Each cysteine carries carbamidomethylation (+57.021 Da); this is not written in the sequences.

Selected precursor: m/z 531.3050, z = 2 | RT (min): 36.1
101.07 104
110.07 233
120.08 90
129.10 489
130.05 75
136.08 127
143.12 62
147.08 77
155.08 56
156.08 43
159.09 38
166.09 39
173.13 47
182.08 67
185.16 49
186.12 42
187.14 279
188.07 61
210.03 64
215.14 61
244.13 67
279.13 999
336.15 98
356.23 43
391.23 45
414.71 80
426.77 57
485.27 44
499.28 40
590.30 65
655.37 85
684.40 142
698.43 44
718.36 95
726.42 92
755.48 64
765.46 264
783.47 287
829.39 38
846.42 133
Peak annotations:
182.08	y(1) +Y
279.13	y(2) +P
186.12	b(2) +KG
499.28	b(5) +IEA
684.40	b(7) +GK
783.47	b(8) +V
765.46	b(8)-18
755.48	a(8)
356.23	internal-AGKV
136.08	Y immonium
Proposed peptide: KGIEAGKVPY
ID confidence: 99%
Modifications: none
Theoretical neutral mass: 1060.5917 Da
Precursor mass error: +3.5 ppm
Matched intensity: 42%
Bonds covered: 5 of 9
From protein: Transmembrane protein 135 (TMEM135, Q86UB9)
Protein positions: 364-373
Species: Homo sapiens

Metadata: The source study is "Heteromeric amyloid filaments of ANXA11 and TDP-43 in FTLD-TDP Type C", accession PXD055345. Organism of origin: Homo sapiens. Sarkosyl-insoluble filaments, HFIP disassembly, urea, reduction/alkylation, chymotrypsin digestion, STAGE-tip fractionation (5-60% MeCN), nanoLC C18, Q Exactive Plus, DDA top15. Sample details: material: prefrontal cortex, sarkosyl-insoluble filament extract; clinical group: FTLD-TDP type C; extract: sarkosyl-insoluble, chymotrypsin digest; fraction: 3. Proteolysis: chymotrypsin. The mass spectrometer used was Q Exactive Plus, with HCD as the fragmentation method.